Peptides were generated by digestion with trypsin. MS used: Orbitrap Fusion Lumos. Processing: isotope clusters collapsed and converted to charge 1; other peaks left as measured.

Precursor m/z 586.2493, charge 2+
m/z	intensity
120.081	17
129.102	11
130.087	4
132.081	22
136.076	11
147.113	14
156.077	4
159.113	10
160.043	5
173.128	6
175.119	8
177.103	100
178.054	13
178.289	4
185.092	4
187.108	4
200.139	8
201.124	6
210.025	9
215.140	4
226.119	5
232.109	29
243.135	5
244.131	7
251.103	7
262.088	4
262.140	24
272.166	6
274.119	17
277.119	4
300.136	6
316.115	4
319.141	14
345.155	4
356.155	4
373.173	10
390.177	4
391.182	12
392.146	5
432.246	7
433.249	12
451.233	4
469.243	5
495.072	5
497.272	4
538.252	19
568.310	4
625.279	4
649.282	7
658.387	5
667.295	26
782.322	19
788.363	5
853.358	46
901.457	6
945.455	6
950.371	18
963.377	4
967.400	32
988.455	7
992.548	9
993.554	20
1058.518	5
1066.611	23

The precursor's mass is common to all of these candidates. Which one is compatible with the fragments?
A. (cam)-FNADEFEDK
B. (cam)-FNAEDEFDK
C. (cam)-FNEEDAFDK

Result: A, (cam)-FNADEFEDK.

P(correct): 0.85
Fragment assignments:
imm F: 120.081
y1-H2O: 129.102
y1-NH3: 130.087
y1: 147.113
a1: 177.103
y2-H2O: 244.131
y2: 262.140
int. EF: 277.119
int. ADE: 316.115
b2: 319.141
y3-H2O: 373.173
b3: 390.177
y3: 391.182
int. DEF: 392.146
y4: 538.252
y5-H2O: 649.282
y5: 667.295
y6: 782.322
y7: 853.358
y8-NH3: 950.371
y8: 967.400